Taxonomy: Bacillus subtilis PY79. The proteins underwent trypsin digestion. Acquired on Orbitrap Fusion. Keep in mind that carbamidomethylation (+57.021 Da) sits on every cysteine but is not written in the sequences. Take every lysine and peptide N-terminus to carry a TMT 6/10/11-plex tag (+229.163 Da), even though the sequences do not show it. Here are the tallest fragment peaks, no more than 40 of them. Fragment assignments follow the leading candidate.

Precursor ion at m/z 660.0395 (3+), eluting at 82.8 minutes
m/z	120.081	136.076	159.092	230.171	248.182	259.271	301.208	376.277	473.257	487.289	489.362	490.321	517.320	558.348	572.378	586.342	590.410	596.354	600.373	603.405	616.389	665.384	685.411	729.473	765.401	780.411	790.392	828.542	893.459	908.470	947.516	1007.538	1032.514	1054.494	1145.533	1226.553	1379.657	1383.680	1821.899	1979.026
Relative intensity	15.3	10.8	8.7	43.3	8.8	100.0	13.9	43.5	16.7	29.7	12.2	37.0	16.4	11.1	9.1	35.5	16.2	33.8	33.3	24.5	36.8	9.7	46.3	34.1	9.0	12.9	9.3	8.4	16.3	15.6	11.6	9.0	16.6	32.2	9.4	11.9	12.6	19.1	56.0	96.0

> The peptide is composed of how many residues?
Residue count: 13.

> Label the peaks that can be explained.
b4	685.41
y1	376.28
cleaved tag	230.17
y2	490.32
b3	586.34
y3	603.41
b2	473.26
imm. F	120.08
a3	558.35

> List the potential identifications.
DQLVPFM(ox)EGLLNK
Confidence in the match: very strong